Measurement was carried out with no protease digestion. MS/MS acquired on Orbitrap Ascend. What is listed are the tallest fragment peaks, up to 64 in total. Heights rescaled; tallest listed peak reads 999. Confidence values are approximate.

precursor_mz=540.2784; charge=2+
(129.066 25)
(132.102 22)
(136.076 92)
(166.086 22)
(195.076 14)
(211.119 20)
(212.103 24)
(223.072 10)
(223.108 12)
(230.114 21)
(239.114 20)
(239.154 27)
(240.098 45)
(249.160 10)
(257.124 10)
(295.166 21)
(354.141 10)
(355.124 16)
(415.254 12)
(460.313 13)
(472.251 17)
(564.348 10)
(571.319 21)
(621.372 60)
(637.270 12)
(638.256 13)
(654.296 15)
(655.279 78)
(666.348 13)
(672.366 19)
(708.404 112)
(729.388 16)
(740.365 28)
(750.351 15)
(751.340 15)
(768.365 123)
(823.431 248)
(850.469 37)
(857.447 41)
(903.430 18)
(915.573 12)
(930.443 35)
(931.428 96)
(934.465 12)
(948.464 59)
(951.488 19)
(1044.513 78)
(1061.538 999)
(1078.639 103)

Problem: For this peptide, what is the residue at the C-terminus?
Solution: L/I, leucine or isoleucine.

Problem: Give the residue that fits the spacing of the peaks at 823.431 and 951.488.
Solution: The residue mass of glutamine (Q) is 128.059, which matches the gap of 128.057.

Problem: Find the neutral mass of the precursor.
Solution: A neutral mass of 1078.542 Da follows from (m/z − 1.00728) × 2.

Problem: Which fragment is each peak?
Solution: y(1) = 132.102, imm Y = 136.076, b(2)-H2O = 239.114, b(2)-NH3 = 240.098, b(2) = 257.124, y(2) = 295.166, b(3)-H2O = 354.141, b(3)-NH3 = 355.124, y(4) = 564.348, y(5) = 621.372, b(6)-H2O = 654.296, b(6)-NH3 = 655.279, y(6) = 708.404, b(7)-NH3 = 768.365, y(7) = 823.431, b(8)-H2O = 930.443, b(8)-NH3 = 931.428, y(8)-NH3 = 934.465, y(8) = 951.488

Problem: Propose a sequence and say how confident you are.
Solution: QQDSGRLYL
Certainty: 99%